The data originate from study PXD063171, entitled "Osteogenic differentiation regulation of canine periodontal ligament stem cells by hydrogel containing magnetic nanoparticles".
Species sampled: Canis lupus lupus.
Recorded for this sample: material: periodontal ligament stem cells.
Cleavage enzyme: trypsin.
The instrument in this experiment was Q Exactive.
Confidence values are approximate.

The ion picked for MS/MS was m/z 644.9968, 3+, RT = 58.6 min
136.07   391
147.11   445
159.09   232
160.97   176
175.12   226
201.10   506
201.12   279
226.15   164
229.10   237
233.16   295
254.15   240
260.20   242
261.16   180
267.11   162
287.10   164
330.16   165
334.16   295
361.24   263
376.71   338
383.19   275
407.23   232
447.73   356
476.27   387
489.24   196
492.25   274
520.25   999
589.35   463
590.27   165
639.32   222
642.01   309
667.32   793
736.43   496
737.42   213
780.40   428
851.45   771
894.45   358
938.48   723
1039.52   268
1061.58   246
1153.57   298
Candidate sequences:
1. [Delta:H(2)C(2)]-LNEHFLNTSDFLDTIK (confidence 90%)
PTMs: an acetaldehyde adduct on the N-terminus; Bond coverage: 14 of 15; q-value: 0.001; Precursor neutral mass: 1931.969 Da; Residues whose order the peaks leave open: L1-N2
Fragment ions:
m/z 520.25: b4+
m/z 667.32: b5+
m/z 851.45: y7+
m/z 938.48: y8+
m/z 736.43: y6+
m/z 589.35: y5+
m/z 147.11: y1+
m/z 780.40: b6+
m/z 476.27: y4+
m/z 894.45: b7+
m/z 447.73: b7++
m/z 1153.57: y10+
m/z 334.16: b5++
m/z 233.16: internal FL-CO
m/z 383.19: b3+
m/z 492.25: a4+
m/z 1039.52: y9+
m/z 361.24: y3+
m/z 260.20: y2+
m/z 254.15: b2+
m/z 639.32: prec-NH3+++
m/z 489.24: b8-H2O++
m/z 261.16: internal FL
m/z 590.27: b10-H2O++
m/z 330.16: internal LDT
m/z 226.15: a2+
m/z 267.11: internal EH